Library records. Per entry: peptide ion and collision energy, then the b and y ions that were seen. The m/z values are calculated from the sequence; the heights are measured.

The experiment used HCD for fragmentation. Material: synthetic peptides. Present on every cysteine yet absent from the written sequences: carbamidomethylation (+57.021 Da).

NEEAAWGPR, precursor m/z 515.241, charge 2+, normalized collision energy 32
175.119	9	y1
244.093	41	b2
258.140	1	y4(2+)
272.172	7	y2
329.193	51	y3
373.135	20	b3
444.173	7	b4
515.273	60	y4
586.310	46	y5
657.347	84	y6
786.389	100	y7
915.432	7	y8

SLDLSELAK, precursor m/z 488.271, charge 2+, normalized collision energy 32
147.113	7	y1
201.123	38	b2
218.150	11	y2
316.150	21	b3
330.700	1	y6(2+)
331.234	10	y3
460.277	5	y4
547.309	24	y5
660.393	22	y6
758.393	2	b7
775.420	100	y7
888.504	2	y8

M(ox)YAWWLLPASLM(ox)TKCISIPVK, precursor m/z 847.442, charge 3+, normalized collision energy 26
147.113	15	y1
311.106	62	b2
343.234	33	y3
382.143	87	b3
568.222	17	b4
754.302	15	b5
780.928	100	y14(2+)
837.470	53	y15(2+)
894.012	66	y16(2+)
942.946	14	b15(2+)
987.052	74	y17(2+)
999.488	14	b16(2+)
1045.607	6	y9
1080.091	48	y18(2+)
1115.610	21	y19(2+)
1560.849	21	y14

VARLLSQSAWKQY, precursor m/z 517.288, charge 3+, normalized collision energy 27
171.113	13	b2
182.081	78	y1
220.653	3	b4(2+)
277.195	17	b5(2+)
310.140	28	y2
312.661	13	y4(2+)
320.711	15	b6(2+)
327.214	9	b3
348.179	14	y5(2+)
384.740	23	b7(2+)
391.695	8	y6(2+)
428.256	29	b8(2+)
438.235	46	y3
440.298	10	b4
455.725	4	y7(2+)
463.775	6	b9(2+)
499.241	2	y8(2+)
553.382	76	b5
556.814	4	b10(2+)
612.325	2	y10(2+)
620.862	9	b11(2+)
624.314	100	y4
640.414	58	b6
684.891	57	b12(2+)
690.375	9	y11(2+)
695.351	46	y5
725.894	17	y12(2+)
768.473	44	b7
782.383	77	y6
855.505	21	b8
926.542	19	b9
997.474	3	y8
1112.621	11	b10
1240.716	4	b11

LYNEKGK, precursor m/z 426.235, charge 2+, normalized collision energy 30
147.113	46	y1
277.155	17	b2
369.693	11	y6(2+)
575.315	100	y5
738.378	69	y6

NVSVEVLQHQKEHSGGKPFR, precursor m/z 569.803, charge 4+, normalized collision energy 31
175.119	2	y1
214.119	15	b2
301.151	1	b3
331.193	1	y6(2+)
374.709	1	y7(2+)
419.240	2	y3
443.238	3	y8(2+)
469.913	2	y12(3+)
507.759	2	y9(2+)
512.599	1	y13(3+)
529.262	1	b5
550.294	5	y14(3+)
571.807	2	y10(2+)
583.317	6	y15(3+)
604.357	1	y5
626.331	17	y16(3+)
628.330	1	b6
635.836	2	y11(2+)
659.354	14	y17(3+)
661.378	3	y6
688.364	100	y18(3+)
696.367	1	b12(2+)
704.366	8	y12(2+)
721.387	3	y19(3+)
748.410	4	y7
768.395	4	y13(2+)
824.937	6	y14(2+)
874.471	3	y15(2+)
885.469	1	y8
938.992	6	y16(2+)

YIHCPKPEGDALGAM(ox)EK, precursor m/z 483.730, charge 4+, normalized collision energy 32
147.113	8	y1
212.099	6	y3(2+)
247.618	4	y4(2+)
276.128	3	y5(2+)
276.155	7	y2
277.155	4	b2
332.670	4	y6(2+)
399.850	1	b10(3+)
400.200	1	b6(2+)
414.214	22	b3
423.191	14	y3
448.726	1	b7(2+)
494.228	10	y4
513.247	4	b8(2+)
541.758	10	b9(2+)
551.249	100	y5
567.261	2	y11(2+)
574.244	14	b4
599.271	29	b10(2+)
634.790	31	b11(2+)
664.333	7	y6
691.332	1	b12(2+)
799.392	3	b6
828.379	1	y15(2+)
1025.487	1	b8
1082.509	1	b9
1197.536	1	b10
1268.573	1	b11

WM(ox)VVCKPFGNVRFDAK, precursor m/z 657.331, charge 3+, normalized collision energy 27
147.113	23	y1
218.150	67	y2
333.177	1	y3
334.122	33	b2
433.190	17	b3
480.245	3	y4
532.259	6	b4
575.804	23	y10(2+)
639.851	13	y11(2+)
719.867	33	y12(2+)
735.415	1	y6
745.873	2	b12(2+)
769.401	43	y13(2+)
818.935	100	y14(2+)
849.458	2	y7
876.921	48	b14(2+)
892.453	24	y15(2+)
906.479	7	y8
912.440	8	b15(2+)
1053.548	3	y9
1150.600	31	y10
1278.695	3	y11